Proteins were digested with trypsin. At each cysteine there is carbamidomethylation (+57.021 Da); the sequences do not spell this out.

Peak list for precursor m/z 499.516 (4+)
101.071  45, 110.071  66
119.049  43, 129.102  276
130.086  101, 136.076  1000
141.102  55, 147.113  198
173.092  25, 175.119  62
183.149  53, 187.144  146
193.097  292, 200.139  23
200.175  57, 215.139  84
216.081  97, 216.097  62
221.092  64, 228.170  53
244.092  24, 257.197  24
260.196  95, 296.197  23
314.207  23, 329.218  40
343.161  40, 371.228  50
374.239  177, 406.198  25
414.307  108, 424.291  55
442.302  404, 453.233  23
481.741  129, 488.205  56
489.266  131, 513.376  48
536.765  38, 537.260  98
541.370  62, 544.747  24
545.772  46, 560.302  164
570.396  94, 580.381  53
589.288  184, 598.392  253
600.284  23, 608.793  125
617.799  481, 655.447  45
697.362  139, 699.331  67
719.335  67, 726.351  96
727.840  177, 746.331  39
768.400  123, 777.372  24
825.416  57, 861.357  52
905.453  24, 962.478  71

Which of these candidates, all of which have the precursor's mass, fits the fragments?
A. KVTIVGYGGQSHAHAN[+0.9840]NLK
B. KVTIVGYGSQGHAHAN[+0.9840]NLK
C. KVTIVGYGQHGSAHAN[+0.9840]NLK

Option B.

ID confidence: 0.90
Close rivals: KVTIVGYGSQGHAHANN[+0.9840]LK (0.05)
Ions assigned, assuming the first: immonium Q 101.071; immonium H 110.071; y1-H2O 129.102; y1-NH3 130.086; immonium Y 136.076; y1 147.113; internal-TI-CO 187.144; internal-GY-CO 193.097; a2 200.175; internal-TI 215.139; internal-SQ 216.097; internal-GY 221.092; b2 228.170; y2 260.196; internal-VTI-H2O 296.197; internal-VTI 314.207; b3 329.218; internal-N[+0.9840]NL 343.161; internal-TIVG 371.228; y3 374.239; a4 414.307; b4-H2O 424.291; b4 442.302; y8++ 453.233; y9++ 481.741; y4 489.266; a5 513.376; y10-NH3++ 537.260; b5 541.370; y10++ 545.772; y5 560.302; a6 570.396; b6-H2O 580.381; y11++ 589.288; b6 598.392; y12-H2O++ 608.793; y12++ 617.799; y6 697.362; y13++ 699.331; y14++ 727.840; y7 768.400; y15++ 777.372; y8 905.453; y9 962.478